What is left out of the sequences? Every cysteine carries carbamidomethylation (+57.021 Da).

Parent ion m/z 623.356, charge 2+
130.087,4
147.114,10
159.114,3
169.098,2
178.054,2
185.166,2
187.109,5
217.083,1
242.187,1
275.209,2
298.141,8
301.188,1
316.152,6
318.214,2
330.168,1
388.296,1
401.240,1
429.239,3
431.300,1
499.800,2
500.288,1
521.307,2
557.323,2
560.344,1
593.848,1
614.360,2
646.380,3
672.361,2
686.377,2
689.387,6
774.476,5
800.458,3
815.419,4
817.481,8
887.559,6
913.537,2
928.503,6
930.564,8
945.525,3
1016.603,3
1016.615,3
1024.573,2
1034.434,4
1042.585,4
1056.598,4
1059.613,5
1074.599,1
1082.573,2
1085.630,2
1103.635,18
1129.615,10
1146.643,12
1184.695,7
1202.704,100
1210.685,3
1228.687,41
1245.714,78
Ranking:
  VSELKEELK[Carbamyl]K (high)
Modified residues: carbamylation on K9
Calculated mass: 1244.6976 Da
Cleavages seen: 9 of 9
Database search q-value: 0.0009
Protein match: Heterogeneous nuclear ribonucleoprotein U (HNRNPU, Q00839)
Annotated peaks: y(1) +K 147.114; y(2) +K[Carbamyl] 318.214; y(3) +L 431.300; y(4) +E 560.344; y(5) +E 689.387; y(6) +K 817.481; y(7) +L 930.564; y(8) +E 1059.613; y(9) +S 1146.643; b(2) +VS 187.109; b(3) +E 316.152; b(4) +L 429.239; b(6) +KE 686.377; b(7) +E 815.419; b(8) +L 928.503; y(1)-17 130.087; y(2)-17 301.188; y(5)-17 672.361; y(6)-17 800.458; y(7)-17 913.537; y(8)-17 1042.585; y(8)-18^2 521.307; y(9)-17 1129.615; b(2)-18 169.098; b(3)-18 298.141; b(9)-17 1082.573; a(2) 159.114; a(4) 401.240; precursor-18^2 614.360; precursor 1245.714; internal-SEL 330.168

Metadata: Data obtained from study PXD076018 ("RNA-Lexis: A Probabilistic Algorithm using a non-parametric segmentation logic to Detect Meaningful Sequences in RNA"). Source species: Homo sapiens. Protein cleavage by trypsin. Instrument used: Orbitrap Exploris 480. Note that fragments of known charge are reported as if singly charged.